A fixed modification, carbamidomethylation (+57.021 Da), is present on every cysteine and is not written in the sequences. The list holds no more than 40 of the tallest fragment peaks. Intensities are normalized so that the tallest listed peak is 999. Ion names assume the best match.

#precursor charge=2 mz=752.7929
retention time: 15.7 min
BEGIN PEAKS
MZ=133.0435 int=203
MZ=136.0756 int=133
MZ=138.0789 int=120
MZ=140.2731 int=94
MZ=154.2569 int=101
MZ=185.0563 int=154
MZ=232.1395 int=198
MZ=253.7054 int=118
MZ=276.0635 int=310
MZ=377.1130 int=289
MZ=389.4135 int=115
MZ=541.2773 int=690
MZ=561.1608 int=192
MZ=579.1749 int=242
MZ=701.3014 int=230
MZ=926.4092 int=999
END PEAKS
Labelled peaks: 232.1395 y2 +GR; 541.2773 y5 +PPD; 701.3014 y6 +C; 926.4092 y8 +PQ; 276.0635 b2 +CD; 377.1130 b3 +T; 579.1749 b5 +SD; 561.1608 b5-H2O; 133.0435 a1
Sequence: CDTSDPQCPPDGR
Confidence: firm
Chemical formula: C57H89N19O25S2
Error: -0.4 ppm
Share of listed intensity explained: 80%
Cleavages seen: 6 of 12
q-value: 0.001
Cleavage: one end was not made by the enzyme

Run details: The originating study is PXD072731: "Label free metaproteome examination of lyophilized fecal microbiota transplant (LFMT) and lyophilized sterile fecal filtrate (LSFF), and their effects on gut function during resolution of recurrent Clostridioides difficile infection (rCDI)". The sample is from Homo sapiens. The digest was prepared with trypsin. Which instrument and fragmentation? Orbitrap Exploris 480 and HCD.